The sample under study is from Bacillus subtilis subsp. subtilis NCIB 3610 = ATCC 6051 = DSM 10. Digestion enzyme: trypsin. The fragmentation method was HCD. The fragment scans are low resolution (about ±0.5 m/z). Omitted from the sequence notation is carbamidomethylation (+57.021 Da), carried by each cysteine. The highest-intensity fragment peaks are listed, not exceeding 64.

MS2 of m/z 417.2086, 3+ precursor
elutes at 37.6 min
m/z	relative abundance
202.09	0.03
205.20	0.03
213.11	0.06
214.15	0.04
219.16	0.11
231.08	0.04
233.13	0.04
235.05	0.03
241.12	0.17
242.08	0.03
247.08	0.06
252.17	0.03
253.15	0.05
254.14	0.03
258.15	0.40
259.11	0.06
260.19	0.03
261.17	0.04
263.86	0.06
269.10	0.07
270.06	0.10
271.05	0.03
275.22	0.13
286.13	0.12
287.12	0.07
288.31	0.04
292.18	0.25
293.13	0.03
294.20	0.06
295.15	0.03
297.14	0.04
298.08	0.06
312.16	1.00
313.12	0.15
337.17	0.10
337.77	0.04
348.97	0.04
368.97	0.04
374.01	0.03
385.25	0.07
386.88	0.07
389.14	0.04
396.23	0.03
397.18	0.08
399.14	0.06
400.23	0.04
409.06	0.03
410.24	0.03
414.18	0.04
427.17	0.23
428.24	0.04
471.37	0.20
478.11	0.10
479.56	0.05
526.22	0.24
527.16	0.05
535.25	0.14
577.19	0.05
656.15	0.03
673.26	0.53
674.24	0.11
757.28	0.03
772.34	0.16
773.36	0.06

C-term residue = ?
R = arginine.

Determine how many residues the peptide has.
Number of residues: 9.

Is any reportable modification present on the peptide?
None.

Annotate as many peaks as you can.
[(312.16, "y2"), (427.17, "y3"), (526.22, "y4"), (673.26, "y5"), (337.17, "y5++"), (772.34, "y6"), (258.15, "y6+++"), (292.18, "b2"), (478.11, "b3"), (577.19, "b4"), (535.25, "y8-NH3++ or y8-H2O++"), (428.24, "y3 isotope"), (527.16, "y4 isotope"), (674.24, "y5 isotope"), (773.36, "y6 isotope")]

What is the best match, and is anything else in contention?
YQWVFVDHR
P(correct): 99%
Close rivals: n/a

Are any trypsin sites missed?
Count: 0.

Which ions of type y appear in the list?
y2, y3, y4, y5 and y6.

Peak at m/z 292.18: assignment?
Peak at m/z 292.18, assigned b2: the first 2 residues (YQ), charge 1+.

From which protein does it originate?
AB hydrolase superfamily protein YclE (yclE, P94407), residues 46 to 54.